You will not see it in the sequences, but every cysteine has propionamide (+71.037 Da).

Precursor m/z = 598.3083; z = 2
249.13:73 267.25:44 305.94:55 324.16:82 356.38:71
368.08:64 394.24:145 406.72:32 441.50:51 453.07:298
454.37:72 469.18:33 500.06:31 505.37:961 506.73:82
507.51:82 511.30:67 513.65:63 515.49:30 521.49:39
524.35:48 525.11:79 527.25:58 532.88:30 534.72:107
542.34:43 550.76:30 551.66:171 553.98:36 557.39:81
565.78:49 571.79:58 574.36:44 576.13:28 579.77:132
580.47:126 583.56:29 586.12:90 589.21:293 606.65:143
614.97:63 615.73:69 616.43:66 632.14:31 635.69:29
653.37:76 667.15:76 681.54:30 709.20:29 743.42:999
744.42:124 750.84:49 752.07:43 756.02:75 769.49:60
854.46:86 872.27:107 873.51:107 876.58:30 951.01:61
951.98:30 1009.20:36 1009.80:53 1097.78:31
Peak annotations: 324.16 [b3]; 453.07 [b4]; 505.37 [y9^2]; 589.21 [prec-H2O^2]; 743.42 [y7]; 744.42 [y7+i]; 854.46 [y8-H2O]; 872.27 [y8]
Best hit: SVHEPMPTGLK 99%
Modifications: none; Chemical formula: C52H86N14O16S; Precursor error: -3.9 ppm; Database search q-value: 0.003; Species: Desulfovibrio falkowii; Stretches of unproven order: S1-V2, P5-K11

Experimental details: Species of origin: Desulfovibrio falkowii. Digest: trypsin. Acquisition: CID on LTQ Orbitrap. Fragment masses are of low resolution, good to about 0.5 m/z.